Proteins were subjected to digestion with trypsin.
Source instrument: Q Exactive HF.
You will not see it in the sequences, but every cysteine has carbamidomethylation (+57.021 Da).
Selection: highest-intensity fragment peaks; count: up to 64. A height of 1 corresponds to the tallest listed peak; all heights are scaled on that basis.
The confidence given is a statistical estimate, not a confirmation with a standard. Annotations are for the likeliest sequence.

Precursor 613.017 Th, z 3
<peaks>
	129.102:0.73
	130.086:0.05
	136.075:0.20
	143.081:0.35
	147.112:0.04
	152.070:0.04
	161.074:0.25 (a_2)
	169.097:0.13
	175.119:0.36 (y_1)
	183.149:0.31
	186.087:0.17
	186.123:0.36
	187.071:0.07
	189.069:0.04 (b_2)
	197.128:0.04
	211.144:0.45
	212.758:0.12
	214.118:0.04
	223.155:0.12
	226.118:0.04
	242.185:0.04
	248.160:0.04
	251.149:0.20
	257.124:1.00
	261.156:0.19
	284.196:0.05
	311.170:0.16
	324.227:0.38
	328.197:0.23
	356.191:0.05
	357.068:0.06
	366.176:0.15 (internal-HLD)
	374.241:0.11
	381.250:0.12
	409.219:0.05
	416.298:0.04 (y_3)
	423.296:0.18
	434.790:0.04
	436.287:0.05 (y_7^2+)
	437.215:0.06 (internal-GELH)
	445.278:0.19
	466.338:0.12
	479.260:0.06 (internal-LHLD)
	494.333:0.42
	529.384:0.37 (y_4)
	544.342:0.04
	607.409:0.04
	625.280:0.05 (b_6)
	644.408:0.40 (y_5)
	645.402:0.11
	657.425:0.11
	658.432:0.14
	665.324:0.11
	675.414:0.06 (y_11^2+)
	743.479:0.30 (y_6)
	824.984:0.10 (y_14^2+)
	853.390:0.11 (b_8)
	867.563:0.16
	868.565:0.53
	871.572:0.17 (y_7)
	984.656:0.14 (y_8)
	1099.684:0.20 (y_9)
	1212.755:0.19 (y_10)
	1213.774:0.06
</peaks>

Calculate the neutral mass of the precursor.
From (m/z − 1.00728) × 3 we get 1836.029 Da.

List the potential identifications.
GMGELHLDIKVDILKR
ID confidence: almost certain, 99%